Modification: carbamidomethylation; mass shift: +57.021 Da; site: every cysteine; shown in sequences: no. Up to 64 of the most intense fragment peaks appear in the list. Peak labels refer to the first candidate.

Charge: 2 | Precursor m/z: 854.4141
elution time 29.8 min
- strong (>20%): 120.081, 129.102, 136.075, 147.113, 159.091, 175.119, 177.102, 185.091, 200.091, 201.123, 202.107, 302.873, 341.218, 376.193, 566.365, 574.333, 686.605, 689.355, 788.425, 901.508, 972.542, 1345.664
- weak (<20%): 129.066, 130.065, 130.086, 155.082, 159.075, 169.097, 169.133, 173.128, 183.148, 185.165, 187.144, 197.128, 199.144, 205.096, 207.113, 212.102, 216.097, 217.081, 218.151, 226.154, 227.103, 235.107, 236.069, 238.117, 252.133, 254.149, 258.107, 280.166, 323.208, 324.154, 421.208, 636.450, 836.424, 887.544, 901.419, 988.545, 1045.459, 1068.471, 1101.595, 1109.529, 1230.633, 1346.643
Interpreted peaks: 175.12 y1+, 376.19 y3+, 574.33 y5+, 689.36 y6+, 788.43 y7+, 901.51 y8+, 972.54 y9+, 1101.60 y10+, 1230.63 y11+, 1345.66 y12+, 205.10 b2+, 177.10 a2+, 120.08 immonium F
Matches: {"GFGTDEQ[+0.9840]AIVDVVSNR": "99%"}
Formula: C72H114N20O28; Calculated monoisotopic mass: 1706.8111 Da; Mass error: +1.5 ppm; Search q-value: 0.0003; Protein: Annexin A7 (Anxa7, Q07076); Residues: 175-190; Species: Mus musculus; Observed mass: 1706.814 Da

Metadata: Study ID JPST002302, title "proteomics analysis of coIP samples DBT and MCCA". The sample was sourced from Mus musculus. Sample details: genotype: wild type; treatment: anti-MCCA antibody pull-down. Protein cleavage by trypsin. Fragmentation by HCD; spectra measured on Q Exactive.